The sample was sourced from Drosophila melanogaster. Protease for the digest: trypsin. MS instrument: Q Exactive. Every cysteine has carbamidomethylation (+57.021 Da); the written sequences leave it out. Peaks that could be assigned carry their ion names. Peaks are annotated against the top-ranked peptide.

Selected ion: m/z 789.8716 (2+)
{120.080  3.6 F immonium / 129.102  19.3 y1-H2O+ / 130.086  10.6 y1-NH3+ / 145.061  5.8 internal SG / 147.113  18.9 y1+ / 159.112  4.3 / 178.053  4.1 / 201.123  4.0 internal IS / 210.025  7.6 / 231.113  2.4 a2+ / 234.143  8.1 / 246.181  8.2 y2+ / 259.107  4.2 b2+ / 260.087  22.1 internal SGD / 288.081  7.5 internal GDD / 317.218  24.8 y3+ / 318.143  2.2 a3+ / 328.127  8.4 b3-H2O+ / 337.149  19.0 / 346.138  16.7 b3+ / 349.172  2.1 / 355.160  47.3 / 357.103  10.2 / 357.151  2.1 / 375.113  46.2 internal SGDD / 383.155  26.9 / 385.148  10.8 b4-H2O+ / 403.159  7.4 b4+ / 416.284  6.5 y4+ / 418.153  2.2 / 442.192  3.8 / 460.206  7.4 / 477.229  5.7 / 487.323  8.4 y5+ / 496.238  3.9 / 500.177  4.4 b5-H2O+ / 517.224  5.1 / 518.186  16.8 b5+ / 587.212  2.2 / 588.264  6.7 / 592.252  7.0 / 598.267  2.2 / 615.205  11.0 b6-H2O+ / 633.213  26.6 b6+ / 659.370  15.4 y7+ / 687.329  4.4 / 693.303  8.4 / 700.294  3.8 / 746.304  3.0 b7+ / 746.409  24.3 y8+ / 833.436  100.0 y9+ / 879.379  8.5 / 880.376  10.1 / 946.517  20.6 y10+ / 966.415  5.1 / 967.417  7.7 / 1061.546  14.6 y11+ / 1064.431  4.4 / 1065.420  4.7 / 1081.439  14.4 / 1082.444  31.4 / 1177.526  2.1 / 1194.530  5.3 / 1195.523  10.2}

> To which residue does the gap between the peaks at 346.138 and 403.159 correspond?
The difference is 57.021, which corresponds to glycine (G), residue mass 57.021.

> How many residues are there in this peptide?
16 residues long.

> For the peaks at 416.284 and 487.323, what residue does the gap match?
Gap: 71.039 | Match: alanine (A) | Residue mass: 71.037

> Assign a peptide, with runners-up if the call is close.
(-17.03)-QFSGDDISSGDAVAVK 0.99

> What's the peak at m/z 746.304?
At m/z 746.304 the ion is b7+, which denotes the first 7 residues (QFSGDDI), charge 1+.

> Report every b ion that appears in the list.
b2, b3, b4, b5, b6 and b7.

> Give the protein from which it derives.
Spectrin beta chain (beta-Spec, Q00963), residues 1658 to 1673; the same sequence is also encoded elsewhere (other genes: 1).